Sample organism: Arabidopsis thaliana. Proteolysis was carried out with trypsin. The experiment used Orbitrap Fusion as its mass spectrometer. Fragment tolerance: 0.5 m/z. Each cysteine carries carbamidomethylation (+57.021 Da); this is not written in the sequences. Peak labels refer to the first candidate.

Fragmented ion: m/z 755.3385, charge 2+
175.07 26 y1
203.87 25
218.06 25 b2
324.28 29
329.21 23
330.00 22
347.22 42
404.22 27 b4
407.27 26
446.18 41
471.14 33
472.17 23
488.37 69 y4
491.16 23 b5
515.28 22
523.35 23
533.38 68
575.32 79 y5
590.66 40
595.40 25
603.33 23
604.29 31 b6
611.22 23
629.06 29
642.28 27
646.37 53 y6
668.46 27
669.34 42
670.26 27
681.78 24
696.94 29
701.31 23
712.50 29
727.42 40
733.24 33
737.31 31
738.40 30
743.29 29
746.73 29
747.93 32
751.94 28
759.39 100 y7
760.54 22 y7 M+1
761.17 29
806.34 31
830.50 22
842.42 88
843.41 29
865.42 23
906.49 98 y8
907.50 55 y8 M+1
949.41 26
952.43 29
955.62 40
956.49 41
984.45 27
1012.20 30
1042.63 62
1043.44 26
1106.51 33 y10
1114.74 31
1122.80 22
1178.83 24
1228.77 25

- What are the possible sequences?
  GCDASIM(+15.99)IASPSER
Confidence: very high

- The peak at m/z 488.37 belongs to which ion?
  Ion y4 is the peak at m/z 488.37: the last 4 residues (PSER), charge 1+.